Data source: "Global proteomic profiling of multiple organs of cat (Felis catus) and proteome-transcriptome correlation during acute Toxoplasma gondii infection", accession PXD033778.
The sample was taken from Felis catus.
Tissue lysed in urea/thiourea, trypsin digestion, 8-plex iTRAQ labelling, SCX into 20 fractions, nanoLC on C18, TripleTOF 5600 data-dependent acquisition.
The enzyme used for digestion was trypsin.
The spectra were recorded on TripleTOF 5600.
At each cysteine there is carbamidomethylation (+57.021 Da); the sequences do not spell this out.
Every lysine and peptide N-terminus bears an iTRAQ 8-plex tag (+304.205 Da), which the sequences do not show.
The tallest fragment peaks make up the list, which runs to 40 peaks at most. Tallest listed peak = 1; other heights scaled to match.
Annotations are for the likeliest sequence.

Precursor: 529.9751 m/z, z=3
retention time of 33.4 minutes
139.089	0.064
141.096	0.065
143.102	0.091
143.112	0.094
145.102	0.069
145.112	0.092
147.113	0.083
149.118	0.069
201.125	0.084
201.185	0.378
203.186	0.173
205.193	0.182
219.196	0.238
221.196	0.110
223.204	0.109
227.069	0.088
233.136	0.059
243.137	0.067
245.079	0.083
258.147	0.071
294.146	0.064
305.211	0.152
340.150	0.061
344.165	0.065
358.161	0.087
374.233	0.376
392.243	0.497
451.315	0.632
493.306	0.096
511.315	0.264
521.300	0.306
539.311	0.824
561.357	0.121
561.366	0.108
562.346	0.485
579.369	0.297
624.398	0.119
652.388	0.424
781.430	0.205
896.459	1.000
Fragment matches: 896.459 b5; 539.311 b2; 451.315 y1; 392.243 b1; 562.346 y2-NH3; 652.388 b3; 521.300 b2-H2O; 579.369 y2; 511.315 a2; 781.430 b4; 305.211 cleaved tag; 561.357 y2-H2O; 624.398 a3
Rank 1: SFLEDIQK, very strong
Modified residues: only the fixed ones
Chemical formula: C58[13C]14H118N16[15N]2O21
Calculated monoisotopic mass: 1586.9129 Da
Mass error: -6.0 ppm
Matched intensity: 63%
Bond coverage: 7 of 7
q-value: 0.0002
Protein: 6-phosphogluconate dehydrogenase, decarboxylating (PGD, A0ABI8A0Y7)
Protein positions: 318-325
Organism: Felis catus
Measured neutral mass: 1586.903 Da
Stretches of unproven order: none